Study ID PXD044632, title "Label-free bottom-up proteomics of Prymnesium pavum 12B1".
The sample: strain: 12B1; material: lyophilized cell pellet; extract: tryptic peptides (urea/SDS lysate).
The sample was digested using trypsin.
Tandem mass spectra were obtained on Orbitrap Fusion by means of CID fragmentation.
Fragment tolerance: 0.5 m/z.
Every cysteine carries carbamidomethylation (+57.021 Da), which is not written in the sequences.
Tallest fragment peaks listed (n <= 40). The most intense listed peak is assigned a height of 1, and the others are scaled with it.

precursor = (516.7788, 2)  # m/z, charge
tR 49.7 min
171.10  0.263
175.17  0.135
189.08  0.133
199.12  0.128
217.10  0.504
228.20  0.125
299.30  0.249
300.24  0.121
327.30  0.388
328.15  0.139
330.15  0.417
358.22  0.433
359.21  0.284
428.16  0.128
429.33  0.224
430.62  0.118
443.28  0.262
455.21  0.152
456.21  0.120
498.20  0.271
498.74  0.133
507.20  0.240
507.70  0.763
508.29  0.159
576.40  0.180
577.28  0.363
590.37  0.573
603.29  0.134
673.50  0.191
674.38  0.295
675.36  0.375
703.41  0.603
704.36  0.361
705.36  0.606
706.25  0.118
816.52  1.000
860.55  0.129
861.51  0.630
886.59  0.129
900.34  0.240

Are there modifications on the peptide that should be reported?
No, none to report.

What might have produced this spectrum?
SELLDTVQK (0.99)

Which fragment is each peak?
816.52 is y7, 507.70 is precursor-H2O²⁺, 703.41 is y6, 590.37 is y5, 217.10 is b2, 330.15 is b3, 704.36 is y6+i, 443.28 is b4, 189.08 is a2, 886.59 is b8, 199.12 is b2-H2O

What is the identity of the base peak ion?
Assignment for m/z 816.52: y7, i.e. the last 7 residues (LLDTVQK), charge 1+.